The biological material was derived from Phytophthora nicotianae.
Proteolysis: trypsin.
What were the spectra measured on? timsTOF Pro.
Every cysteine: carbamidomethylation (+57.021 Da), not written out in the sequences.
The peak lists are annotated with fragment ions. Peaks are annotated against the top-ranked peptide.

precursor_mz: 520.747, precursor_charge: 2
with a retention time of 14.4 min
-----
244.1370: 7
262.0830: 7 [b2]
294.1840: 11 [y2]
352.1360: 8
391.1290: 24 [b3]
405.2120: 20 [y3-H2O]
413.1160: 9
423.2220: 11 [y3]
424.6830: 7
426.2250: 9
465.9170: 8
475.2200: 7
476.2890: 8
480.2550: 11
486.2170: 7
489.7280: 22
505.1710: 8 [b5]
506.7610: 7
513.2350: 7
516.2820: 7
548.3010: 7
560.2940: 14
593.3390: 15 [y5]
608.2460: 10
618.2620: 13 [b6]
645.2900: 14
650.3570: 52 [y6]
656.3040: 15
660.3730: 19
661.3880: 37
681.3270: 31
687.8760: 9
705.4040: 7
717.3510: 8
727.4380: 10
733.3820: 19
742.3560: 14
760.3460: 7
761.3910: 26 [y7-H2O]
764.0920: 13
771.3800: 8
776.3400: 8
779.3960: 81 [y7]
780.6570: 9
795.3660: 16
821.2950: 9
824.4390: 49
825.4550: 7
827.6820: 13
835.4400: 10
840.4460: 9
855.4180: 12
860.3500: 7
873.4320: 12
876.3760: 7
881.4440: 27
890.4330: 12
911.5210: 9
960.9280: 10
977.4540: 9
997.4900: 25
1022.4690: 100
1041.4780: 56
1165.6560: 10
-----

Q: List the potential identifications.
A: CTEGGIEFK
Certainty: 90%